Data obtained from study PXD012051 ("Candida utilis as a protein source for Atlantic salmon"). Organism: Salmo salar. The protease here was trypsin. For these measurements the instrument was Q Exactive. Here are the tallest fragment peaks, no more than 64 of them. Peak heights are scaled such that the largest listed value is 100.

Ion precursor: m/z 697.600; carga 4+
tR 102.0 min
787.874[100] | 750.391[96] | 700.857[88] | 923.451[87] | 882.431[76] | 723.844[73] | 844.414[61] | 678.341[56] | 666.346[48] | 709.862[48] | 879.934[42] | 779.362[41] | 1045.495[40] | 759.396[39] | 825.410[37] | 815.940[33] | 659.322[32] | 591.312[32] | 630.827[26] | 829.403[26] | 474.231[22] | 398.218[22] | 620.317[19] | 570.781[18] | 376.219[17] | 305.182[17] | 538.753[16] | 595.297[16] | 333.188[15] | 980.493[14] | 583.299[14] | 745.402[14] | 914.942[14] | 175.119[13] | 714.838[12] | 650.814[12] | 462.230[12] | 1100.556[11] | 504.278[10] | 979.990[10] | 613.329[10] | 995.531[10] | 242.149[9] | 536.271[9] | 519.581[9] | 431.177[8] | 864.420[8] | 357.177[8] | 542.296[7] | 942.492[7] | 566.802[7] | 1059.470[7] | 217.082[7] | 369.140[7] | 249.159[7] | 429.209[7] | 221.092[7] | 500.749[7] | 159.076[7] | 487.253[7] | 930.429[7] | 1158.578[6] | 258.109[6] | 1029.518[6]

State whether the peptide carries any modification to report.
No, nothing to report.

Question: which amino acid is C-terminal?
R, arginine.

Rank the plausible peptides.
- GKNEIASEISALQEQLEAREEESAR (confidence 0.99)

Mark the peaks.
159.076 = AS internal | 175.119 = y_1 | 217.082 = SE internal | 242.149 = LQ internal | 258.109 = QE internal | 333.188 = y_3 | 357.177 = NEI internal | 429.209 = b_4 | 462.230 = y_4 | 474.231 = y_8++ | 538.753 = y_9++ | 542.296 = b_5 | 595.297 = y_10++ | 613.329 = b_6 | 650.814 = y_11-NH3++ | 659.322 = y_11++ | 714.838 = y_12-H2O++ | 723.844 = y_12++ | 779.362 = y_13-NH3++ | 787.874 = y_13++ | 829.403 = b_8 | 844.414 = y_14++ | 879.934 = y_15++ | 914.942 = y_16-NH3++ | 923.451 = y_16++ | 930.429 = y_8-NH3 | 942.492 = b_9 | 979.990 = y_17++ | 980.493 = y_17++ M+1 | 1029.518 = b_10 | 1059.470 = y_9-NH3 | 1100.556 = b_11
Probably co-isolated: FIHNALAVEHQASVIIYGFSSQASAK/4 at m/z 697.87, with 305.182 = y_3 | 376.219 = y_4 | 398.218 = b_3 | 504.278 = y_5 | 583.299 = b_5 | 591.312 = y_6 | 678.341 = y_7 | 825.410 = y_8 | 882.431 = y_9 | 995.531 = b_9 | 1045.495 = y_10 | 1158.578 = y_11